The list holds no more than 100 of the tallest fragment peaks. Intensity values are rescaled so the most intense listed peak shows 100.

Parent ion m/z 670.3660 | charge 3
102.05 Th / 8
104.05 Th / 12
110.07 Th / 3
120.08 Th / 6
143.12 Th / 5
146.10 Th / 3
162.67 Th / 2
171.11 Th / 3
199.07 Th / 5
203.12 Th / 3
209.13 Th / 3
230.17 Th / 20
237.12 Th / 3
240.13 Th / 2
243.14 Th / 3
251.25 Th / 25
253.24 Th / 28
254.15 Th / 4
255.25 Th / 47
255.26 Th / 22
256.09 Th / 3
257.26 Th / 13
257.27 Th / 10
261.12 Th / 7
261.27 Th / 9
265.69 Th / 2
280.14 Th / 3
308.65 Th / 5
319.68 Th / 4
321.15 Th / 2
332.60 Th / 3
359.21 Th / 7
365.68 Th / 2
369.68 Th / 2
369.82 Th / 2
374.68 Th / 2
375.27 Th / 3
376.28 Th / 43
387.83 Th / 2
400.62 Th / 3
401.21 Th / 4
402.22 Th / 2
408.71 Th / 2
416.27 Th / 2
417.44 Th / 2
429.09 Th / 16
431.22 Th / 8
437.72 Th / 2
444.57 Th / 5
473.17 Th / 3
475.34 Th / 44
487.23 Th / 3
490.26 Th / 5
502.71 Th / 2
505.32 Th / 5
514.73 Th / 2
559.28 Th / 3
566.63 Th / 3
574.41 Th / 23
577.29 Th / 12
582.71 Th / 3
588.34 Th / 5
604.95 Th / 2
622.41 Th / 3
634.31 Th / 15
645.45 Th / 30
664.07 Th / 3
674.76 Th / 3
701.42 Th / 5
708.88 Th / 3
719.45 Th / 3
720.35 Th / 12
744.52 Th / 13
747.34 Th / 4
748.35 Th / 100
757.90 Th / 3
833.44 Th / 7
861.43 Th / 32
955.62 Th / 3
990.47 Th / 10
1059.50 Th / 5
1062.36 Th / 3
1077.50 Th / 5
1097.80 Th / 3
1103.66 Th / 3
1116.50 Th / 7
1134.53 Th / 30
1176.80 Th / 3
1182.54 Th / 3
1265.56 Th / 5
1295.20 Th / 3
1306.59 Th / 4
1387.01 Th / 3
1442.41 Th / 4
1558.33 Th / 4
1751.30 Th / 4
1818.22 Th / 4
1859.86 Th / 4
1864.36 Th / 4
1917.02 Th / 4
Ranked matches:
#1 [TMT6plex]-EMSGNLESGMVAVVK[TMT6plex] - 0.99
PTMs: a TMT 6/10/11-plex tag on the N-terminus and a TMT 6/10/11-plex tag on K15
Monoisotopic mass: 2008.0739 Da
Error: +1.1 ppm
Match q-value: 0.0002
Protein match: Annexin (A0A3Q2DJ31)
Protein's organism: Cyprinodon variegatus
Stretches of unproven order: none
Ions assigned:
imm E: 102.05
imm M: 104.05
VA-CO internal: 143.12
VA internal: 171.11
cleaved tag: 230.17
LE internal: 243.14
b1: 359.21
y1: 376.28
y2: 475.34
b2: 490.26
b3-H2O: 559.28
y3: 574.41
b3: 577.29
b4: 634.31
y4: 645.45
a5: 720.35
y5: 744.52
b5: 748.35
a6: 833.44
b6: 861.43
b7: 990.47
b8-H2O: 1059.50
b8: 1077.50
b9: 1134.53
b10: 1265.56

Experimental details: This one is from Cyprinodon variegatus. The study asks how the synthetic estrogen ethinyl estradiol changes the liver proteome of adult male sheepshead minnow. Fish were exposed to 100 ng/L ethinyl estradiol or a DMSO solvent control for 7 days. Five pools per treatment, each of three fish, were labelled in one TMT10-plex set and split into 8 fractions. Experimental condition: run type: fraction series; material: liver; sex: male; TMT mix: 5 ethinyl estradiol 100 ng/L pools and 5 solvent control (DMSO) pools; time: 7 days exposure. Protease used: trypsin. For these measurements the instrument was LTQ Orbitrap Elite.